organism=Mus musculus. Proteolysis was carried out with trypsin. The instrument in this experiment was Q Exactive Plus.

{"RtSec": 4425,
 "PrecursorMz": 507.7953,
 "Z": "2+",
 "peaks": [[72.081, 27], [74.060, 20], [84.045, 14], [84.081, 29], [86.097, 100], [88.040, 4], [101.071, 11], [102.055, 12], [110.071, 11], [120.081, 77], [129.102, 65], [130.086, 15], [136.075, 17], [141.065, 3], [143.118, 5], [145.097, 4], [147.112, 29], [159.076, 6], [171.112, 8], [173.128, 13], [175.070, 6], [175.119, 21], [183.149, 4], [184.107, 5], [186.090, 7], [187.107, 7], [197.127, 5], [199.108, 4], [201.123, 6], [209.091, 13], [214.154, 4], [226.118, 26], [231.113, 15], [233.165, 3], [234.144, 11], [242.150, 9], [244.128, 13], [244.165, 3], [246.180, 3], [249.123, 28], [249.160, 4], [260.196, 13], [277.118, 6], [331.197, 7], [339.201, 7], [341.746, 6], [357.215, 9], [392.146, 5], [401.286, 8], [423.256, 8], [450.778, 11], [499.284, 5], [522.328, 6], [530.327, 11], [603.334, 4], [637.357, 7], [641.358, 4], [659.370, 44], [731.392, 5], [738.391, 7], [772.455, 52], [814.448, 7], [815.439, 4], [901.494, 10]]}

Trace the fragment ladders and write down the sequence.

The precursor ion at m/z 507.7953 carries charge 2+, so its neutral mass is 1013.576 Da.

From the C-terminus, the y series, with water plus one proton (19.018) as its origin:
y1 175.119: +156.101 = R
y3 401.286: +226.167 = perhaps L/I + L/I
y4 530.327: +129.041 = E
y5 659.370: +129.043 = E
y6 772.455: +113.085 = L/I
y7 901.494: +129.039 = E
Final y -> MH+: 113.09 = L/I

These singly charged ions give only part of the sequence: LELEE<226.167>R. Leu and Ile weigh the same, so both are written L.

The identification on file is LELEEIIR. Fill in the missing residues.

II weighs 226.168, for the gap of 226.167.
Calculated mass 1013.576 Da; observed 1013.576 Da.

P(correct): 0.99
Ion assignments: 84.045 -> immonium E-H2O, 86.097 -> immonium L/I, 102.055 -> immonium E, 175.119 -> y1, 401.286 -> y3, 499.284 -> parent-NH3++, 530.327 -> y4, 641.358 -> y5-H2O, 659.370 -> y5, 772.455 -> y6, 901.494 -> y7